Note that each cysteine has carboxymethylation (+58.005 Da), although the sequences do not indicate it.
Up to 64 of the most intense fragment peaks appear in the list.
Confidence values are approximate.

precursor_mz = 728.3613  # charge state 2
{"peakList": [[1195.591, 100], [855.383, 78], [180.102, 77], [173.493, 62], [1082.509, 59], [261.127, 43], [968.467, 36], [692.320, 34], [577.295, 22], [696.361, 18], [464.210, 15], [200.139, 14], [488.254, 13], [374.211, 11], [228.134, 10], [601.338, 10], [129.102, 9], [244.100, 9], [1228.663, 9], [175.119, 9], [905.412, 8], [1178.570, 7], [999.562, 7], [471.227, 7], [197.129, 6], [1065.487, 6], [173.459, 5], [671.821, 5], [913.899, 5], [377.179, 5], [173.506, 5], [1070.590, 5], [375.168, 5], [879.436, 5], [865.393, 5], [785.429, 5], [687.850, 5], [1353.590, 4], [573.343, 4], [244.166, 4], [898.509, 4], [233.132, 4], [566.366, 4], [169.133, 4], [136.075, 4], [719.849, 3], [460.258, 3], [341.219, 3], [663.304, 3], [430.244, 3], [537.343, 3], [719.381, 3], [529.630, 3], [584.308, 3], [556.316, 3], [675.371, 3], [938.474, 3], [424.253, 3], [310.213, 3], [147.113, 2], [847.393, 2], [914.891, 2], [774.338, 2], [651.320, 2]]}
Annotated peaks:
ion	m/z
y1	175.119
y3	377.179
y4	464.210
y5	577.295
y6	692.320
y7	855.383
y8	968.467
y9	1082.509
y10	1195.591
y11++	671.821
b2	261.127
b3	374.211
b4	488.254
b5	601.338
b7	879.436
y9-NH3	1065.487
y10-NH3	1178.570
y11-NH3++	663.304
b2-CH4SO	197.129
b3-CH4SO	310.213
b4-CH4SO	424.253
b4-NH3	471.227
b5-CH4SO	537.343
b5-NH3	584.308
a2	233.132
a4	460.258
a5	573.343
parent-CH4SO++	696.361
parent-NH3++	719.849
internal-LN-CO	200.139
internal-LN	228.134
internal-LNL	341.219
internal-M[Oxidation]LN	375.168
imm(Y)	136.075
Best match: LM[Oxidation]LNLYDLSSDR
Conf.: high, 99%
Elemental formula: C62H102N16O22S | Mass error: +0.4 ppm | Explained intensity: 67% | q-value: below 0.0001 | Source protein: BPI fold containing family B member 1 (BPIFB1, A0A4X1T1S8) | Location: 390-401 | Observed mass: 1454.708 Da | Order taken from the database: S10-D11

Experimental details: Sample: Sus scrofa. Recorded for this sample: material: vocal fold; treatment: decellularized. The protein sample was treated with trypsin for digestion. Spectra were acquired on Orbitrap Fusion.